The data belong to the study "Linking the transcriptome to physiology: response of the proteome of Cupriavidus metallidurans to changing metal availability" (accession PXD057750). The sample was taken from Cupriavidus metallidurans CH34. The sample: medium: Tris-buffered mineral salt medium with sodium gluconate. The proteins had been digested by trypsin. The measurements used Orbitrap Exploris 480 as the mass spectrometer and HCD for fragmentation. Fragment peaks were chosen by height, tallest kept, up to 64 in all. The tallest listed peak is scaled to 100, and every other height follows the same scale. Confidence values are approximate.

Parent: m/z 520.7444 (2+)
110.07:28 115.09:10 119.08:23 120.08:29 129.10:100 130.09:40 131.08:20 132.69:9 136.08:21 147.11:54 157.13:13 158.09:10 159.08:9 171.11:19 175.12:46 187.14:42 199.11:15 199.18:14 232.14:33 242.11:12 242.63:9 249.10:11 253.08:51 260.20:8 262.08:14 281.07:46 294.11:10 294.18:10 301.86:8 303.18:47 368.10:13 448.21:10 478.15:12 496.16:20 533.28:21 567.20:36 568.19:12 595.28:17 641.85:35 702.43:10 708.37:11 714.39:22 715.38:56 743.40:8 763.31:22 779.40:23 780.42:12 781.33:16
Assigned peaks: 120.08 = imm. F, 158.09 = y1-NH3+, 175.12 = y1+, 232.14 = y2+, 262.08 = b2+, 448.21 = y4+, 595.28 = y5+, 708.37 = y6+, 779.40 = y7+
Assignment: TC[Carbamidomethyl]ALFTDGR (very high, 99%)
Molecular formula: C43H69N13O15S; Calculated monoisotopic mass: 1039.4757 Da; Bond coverage: 6 of 8; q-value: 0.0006; Source protein: Dihydroxy-acid dehydratase (ilvD, Q1LEH9); Location: 510-518; Protein's organism: Cupriavidus metallidurans; Measured neutral mass: 1039.474 Da; Stretches of unproven order: T1-C2, T6-D7